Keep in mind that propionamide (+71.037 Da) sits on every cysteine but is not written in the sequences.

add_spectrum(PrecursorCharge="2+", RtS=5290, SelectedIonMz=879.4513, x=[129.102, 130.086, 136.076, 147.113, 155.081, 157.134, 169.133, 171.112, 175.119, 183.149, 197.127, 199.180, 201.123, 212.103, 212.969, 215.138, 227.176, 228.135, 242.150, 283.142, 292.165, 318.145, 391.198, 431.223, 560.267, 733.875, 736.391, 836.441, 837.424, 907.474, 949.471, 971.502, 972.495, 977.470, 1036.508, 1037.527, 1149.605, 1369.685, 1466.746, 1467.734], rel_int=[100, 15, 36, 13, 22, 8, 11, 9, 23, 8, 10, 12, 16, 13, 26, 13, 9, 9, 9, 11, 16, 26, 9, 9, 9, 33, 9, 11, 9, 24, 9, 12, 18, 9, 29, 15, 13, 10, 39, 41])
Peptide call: YKPGYLEATLNWFR, probability 0.99
Chemical formula: C85H120N20O21; Intensity explained: 37%; Backbone bonds with an ion: 7 of 13; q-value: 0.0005; From protein: inorganic diphosphatase (PPA2, A0A3Q1LXA8); Observed mass: 1756.888 Da
Annotation: y(1) = 175.119; y(6) = 836.441; y(7) = 907.474; y(8) = 1036.508; y(9) = 1149.605; y(11) = 1369.685; y(12) = 1466.746; y(12)++ = 733.875; b(2) = 292.165; internal PGY = 318.145; internal PGYLE = 560.267; imm(Y) = 136.076

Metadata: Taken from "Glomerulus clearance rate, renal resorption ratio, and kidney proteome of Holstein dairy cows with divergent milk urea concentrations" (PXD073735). The analysed material came from Bos taurus. Recorded for this sample: strain: German Holstein; material: kidney cortex and medulla; medium: total mixed ration, 15% crude protein. Proteins were digested with trypsin. The instrument was Q Exactive HF.